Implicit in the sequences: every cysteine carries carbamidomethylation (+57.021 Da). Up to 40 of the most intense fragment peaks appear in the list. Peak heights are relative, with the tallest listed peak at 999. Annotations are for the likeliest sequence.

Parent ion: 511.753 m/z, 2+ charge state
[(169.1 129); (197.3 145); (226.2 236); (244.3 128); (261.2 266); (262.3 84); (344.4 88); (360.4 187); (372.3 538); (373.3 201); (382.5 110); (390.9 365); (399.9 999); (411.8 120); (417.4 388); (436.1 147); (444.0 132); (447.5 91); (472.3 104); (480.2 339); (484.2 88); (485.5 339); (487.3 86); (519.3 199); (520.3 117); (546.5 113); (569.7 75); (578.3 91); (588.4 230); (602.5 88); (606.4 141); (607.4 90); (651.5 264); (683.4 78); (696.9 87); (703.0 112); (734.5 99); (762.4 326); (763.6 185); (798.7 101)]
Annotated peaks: {"261.2": "y2+ +NK", "360.4": "y3+ +V", "417.4": "y4+ +G", "651.5": "y6+ +M(+15.99)S", "399.9": "y7++ +F", "372.3": "b3+ +(-17.03)-QLF", "519.3": "b4+ +M(+15.99)", "606.4": "b5+ +S", "762.4": "b7+ +GV", "244.3": "y2-NH3+", "390.9": "y7-H2O++", "588.4": "b5-H2O+", "197.3": "a2+", "763.6": "b7+ iso1"}
Suggested sequence: (-17.03)-QLFM(+15.99)SGVNK - high
Calculated monoisotopic mass: 1021.4903 Da | Backbone bonds with an ion: 6 of 8 | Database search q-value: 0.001 | Neutral mass: 1021.491 Da

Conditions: Organism(s): Sus scrofa domesticus. Digestion protease: trypsin. Acquired on LTQ Orbitrap Velos with CID. Fragment m/z values are accurate only to about 0.5.